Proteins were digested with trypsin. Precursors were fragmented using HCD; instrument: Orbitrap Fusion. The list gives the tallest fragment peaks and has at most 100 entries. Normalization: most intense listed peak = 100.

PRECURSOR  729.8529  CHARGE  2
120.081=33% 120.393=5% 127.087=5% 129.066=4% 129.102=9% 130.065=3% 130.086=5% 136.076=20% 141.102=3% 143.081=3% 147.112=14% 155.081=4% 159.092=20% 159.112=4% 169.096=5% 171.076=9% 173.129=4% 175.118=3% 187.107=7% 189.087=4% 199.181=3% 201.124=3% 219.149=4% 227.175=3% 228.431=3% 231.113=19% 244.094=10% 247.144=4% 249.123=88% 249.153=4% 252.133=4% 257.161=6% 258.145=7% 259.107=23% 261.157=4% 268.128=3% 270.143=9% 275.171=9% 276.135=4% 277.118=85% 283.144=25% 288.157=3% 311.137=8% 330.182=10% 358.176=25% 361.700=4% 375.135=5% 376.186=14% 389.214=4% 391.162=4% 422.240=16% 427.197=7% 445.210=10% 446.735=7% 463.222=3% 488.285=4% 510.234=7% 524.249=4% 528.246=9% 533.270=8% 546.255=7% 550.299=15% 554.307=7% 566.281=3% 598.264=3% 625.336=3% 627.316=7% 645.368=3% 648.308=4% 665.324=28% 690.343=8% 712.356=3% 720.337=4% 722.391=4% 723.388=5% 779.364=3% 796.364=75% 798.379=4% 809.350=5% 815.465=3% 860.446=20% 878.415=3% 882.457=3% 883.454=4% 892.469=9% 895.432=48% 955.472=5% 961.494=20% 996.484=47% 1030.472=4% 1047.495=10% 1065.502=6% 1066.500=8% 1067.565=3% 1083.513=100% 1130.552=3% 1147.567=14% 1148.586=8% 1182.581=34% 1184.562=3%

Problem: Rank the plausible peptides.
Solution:
1. EFVSTVMDQFQK (99%)

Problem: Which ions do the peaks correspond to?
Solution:
120.081,immonium F
129.102,y(1)-H2O
130.086,y(1)-NH3
147.112,y(1)
159.112,internal-VS-CO
169.096,internal-VS-H2O
171.076,internal-ST-H2O
173.129,internal-TV-CO
187.107,internal-VS
189.087,internal-ST
201.124,internal-TV
219.149,internal-FV-CO
244.094,internal-DQ
247.144,internal-FV
249.123,a(2)
257.161,y(2)-H2O
258.145,y(2)-NH3
259.107,b(2)-H2O
270.143,internal-VST-H2O
275.171,y(2)
276.135,internal-QF
277.118,b(2)
288.157,internal-VST
358.176,b(3)-H2O
375.135,internal-MDQ
376.186,b(3)
391.162,internal-DQF
422.240,y(3)
445.210,b(4)-H2O
463.222,b(4)
533.270,y(4)-NH3
546.255,b(5)-H2O
550.299,y(4)
665.324,y(5)
796.364,y(6)
895.432,y(7)
996.484,y(8)
1065.502,y(9)-H2O
1083.513,y(9)
1182.581,y(10)

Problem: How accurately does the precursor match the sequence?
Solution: Calculation gives m/z 729.8503, hence an error of +3.5 ppm.

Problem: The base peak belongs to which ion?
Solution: m/z 1083.513 = y(9); the last 9 residues (STVMDQFQK), charge 1+.

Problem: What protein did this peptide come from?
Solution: Integrin subunit alpha D (Itgam, A0A0G2K4L8), residues 171 to 182; number of other genes with the same peptide: 1.